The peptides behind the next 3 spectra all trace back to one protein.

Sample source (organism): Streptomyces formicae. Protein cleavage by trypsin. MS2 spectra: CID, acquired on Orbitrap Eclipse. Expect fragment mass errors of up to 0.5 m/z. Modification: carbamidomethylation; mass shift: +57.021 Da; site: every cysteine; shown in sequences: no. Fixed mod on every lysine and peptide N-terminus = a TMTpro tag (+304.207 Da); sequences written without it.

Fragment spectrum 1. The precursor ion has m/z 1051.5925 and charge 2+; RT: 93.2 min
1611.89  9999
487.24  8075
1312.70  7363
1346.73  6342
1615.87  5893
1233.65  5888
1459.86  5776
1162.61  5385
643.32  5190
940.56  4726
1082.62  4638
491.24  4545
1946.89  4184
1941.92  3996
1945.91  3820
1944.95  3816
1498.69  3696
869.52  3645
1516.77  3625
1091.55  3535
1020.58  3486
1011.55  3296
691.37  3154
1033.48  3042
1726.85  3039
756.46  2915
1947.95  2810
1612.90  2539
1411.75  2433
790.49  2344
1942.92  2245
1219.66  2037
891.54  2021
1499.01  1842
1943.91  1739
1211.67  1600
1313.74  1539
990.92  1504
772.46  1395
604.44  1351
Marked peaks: 487.24 -> y_4 | 643.32 -> y_6 | 756.46 -> y_7 | 869.52 -> y_8 | 940.56 -> y_9 | 1011.55 -> y_10 | 1082.62 -> y_11 | 1211.67 -> y_12 | 1312.70 -> y_13 | 1411.75 -> y_14 | 1498.69 -> y_15 | 1611.89 -> y_16 | 1726.85 -> y_17 | 491.24 -> b_2 | 604.44 -> b_3 | 691.37 -> b_4 | 790.49 -> b_5 | 891.54 -> b_6 | 1020.58 -> b_7 | 1091.55 -> b_8 | 1162.61 -> b_9 | 1233.65 -> b_10 | 1346.73 -> b_11 | 1459.86 -> b_12 | 1516.77 -> b_13 | 1615.87 -> b_14 | 772.46 -> b_5-18 | 1313.74 -> y_13 13C | 1612.90 -> y_16 13C
Candidates:
* ADLSVTEAAALLGVPQSR, probability 0.99

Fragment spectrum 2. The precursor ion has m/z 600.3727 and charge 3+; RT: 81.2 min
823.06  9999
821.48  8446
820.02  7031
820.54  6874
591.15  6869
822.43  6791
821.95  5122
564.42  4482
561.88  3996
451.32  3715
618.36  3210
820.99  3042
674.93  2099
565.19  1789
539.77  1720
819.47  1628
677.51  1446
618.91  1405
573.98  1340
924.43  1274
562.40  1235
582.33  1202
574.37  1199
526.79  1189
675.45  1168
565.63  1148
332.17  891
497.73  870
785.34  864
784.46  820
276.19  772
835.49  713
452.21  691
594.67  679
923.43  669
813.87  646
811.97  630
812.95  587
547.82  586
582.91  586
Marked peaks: 451.32 -> y_1 | 564.42 -> y_2 | 677.51 -> y_3 | 332.17 -> b_3^2+ | 923.43 -> b_5 | 497.73 -> b_6^2+ | 561.88 -> b_7^2+ | 618.36 -> b_8^2+ | 674.93 -> b_9^2+ | 594.67 -> prec-18^3+ | 452.21 -> y_1 13C
Candidates:
* SRDFIAQLIK, probability 0.99

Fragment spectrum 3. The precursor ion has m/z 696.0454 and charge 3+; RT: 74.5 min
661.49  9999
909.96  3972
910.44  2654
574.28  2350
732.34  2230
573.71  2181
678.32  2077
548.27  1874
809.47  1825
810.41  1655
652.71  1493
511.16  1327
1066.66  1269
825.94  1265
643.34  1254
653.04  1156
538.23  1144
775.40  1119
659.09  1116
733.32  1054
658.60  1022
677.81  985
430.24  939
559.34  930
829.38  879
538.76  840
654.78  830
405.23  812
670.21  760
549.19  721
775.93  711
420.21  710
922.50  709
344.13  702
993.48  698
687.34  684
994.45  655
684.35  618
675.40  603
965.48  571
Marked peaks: 430.24 -> y_4 | 559.34 -> y_5 | 809.47 -> y_7 | 405.23 -> y_7^2+ | 922.50 -> y_8 | 993.48 -> y_9 | 677.81 -> y_12^2+ | 420.21 -> b_1 | 548.27 -> b_2 | 732.34 -> b_4 | 829.38 -> b_5 | 573.71 -> b_8-18^2+ | 549.19 -> b_2 13C | 733.32 -> b_4 13C
Candidates:
* DQPSPYTAIIHEAALR, probability 0.99

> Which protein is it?
Putative DNA-binding protein (KY5_5009c, A0A291QET7).

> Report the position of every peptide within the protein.
ADLSVTEAAALLGVPQSR (45-62), DQPSPYTAIIHEAALR (183-198), SRDFIAQLIK (292-301).

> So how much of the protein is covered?
Together they cover 44 out of 303 residues (15%).